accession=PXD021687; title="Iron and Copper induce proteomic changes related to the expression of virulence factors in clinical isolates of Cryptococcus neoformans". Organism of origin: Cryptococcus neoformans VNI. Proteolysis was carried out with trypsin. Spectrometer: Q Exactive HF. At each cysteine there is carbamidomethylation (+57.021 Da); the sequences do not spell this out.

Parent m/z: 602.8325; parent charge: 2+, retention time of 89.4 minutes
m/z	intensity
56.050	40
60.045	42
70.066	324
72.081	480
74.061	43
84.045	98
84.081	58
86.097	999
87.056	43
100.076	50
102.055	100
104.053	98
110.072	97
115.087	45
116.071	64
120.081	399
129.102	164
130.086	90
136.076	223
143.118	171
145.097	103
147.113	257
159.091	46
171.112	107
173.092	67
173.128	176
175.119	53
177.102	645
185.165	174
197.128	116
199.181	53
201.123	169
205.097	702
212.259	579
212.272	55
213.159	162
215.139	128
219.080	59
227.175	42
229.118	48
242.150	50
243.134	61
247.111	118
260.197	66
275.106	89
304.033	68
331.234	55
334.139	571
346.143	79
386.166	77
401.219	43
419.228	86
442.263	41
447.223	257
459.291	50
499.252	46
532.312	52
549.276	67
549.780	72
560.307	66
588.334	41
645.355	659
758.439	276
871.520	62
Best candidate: GFEILGEQALK, 99%
Error: +0.4 ppm
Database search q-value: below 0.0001
Measured neutral mass: 1203.650 Da
Stretches of unproven order: G1-F2
Ion assignments: 147.113 [y1] | 260.197 [y2] | 331.234 [y3] | 459.291 [y4] | 588.334 [y5] | 645.355 [y6] | 758.439 [y7] | 871.520 [y8] | 205.097 [b2] | 334.139 [b3] | 447.223 [b4] | 560.307 [b5] | 129.102 [y1-H2O] | 130.086 [y1-NH3] | 442.263 [y4-NH3] | 177.102 [a2] | 419.228 [a4] | 532.312 [a5] | 143.118 [internal LG-CO] | 171.112 [internal LG] | 199.181 [internal IL-CO] | 215.139 [internal EI-CO] | 227.175 [internal IL] | 243.134 [internal EI] | 386.166 [internal GEQA] | 84.045 [immonium E-H2O] | 84.081 [immonium K-NH3] | 86.097 [immonium L/I] | 102.055 [immonium E] | 120.081 [immonium F]